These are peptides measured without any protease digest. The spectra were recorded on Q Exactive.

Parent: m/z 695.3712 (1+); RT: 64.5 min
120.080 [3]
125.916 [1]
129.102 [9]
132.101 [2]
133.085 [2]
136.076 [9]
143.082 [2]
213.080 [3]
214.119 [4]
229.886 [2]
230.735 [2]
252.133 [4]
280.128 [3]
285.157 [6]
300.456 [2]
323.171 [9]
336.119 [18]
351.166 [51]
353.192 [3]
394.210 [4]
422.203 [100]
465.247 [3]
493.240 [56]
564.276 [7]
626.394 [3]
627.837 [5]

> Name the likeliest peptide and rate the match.
(pyro)-QPAAAAAL (secure)

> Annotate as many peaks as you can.
y1 132.101, b3 280.128, b4 351.166, b5 422.203, b6 493.240, b7 564.276, a3 252.133, a4 323.171, a5 394.210, a6 465.247, int(AA) 143.082, int(AAA) 214.119, int(AAAA) 285.157

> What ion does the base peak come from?
The peak at m/z 422.203 is the ion b5, which here means the first 5 residues (QPAAA), charge 1+.

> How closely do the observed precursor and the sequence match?
Using the theoretical m/z of 695.3723, one obtains an error of -1.5 ppm.

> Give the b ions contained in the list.
b3, b4, b5, b6 and b7.

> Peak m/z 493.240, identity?
m/z 493.240 is labelled b6, which refers to the first 6 residues (QPAAAA), charge 1+.